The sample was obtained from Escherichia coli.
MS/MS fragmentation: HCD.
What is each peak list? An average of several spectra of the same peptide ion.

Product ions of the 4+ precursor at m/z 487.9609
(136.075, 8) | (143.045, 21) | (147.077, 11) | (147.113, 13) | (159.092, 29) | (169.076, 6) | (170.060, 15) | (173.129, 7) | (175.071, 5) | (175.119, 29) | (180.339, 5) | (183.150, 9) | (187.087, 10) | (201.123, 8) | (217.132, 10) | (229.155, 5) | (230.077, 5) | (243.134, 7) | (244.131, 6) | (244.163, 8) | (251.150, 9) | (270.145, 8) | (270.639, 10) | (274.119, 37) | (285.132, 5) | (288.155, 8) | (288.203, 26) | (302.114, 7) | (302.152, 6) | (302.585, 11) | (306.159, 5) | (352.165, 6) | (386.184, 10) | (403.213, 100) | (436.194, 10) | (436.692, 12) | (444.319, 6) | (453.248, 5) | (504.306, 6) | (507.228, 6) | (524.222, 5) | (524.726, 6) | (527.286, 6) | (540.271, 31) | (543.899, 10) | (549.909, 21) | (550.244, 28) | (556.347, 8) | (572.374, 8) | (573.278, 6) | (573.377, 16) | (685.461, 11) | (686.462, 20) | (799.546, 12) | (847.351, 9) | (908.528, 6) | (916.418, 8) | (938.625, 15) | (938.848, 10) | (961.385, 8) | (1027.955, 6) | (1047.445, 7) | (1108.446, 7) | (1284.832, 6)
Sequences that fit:
* DWEREWMDNFHPMR - secure
PTMs: none | Monoisotopic mass: 1947.8145 Da | Intensity explained: 43% | Bonds covered: 7 of 13 | Source protein: Ribosomal protein L11 methyltransferase (prmA, P0A8T1) | Protein positions: 94-107 | Protein's organism: Escherichia coli | Order not shown by the fragments: D1-W2, E3-W6, D8-F10
What each peak is:
ion	m/z
immonium W	159.092
y1	175.119
y4++	270.639
a2	274.119
b4-H2O++	285.132
b2	302.114
y2	306.159
y3-NH3	386.184
y3	403.213
y8++	524.222
y8++ isotope	524.726
y4	540.271
y12+++	549.909
y12+++ isotope	550.244
y7	916.418
y8	1047.445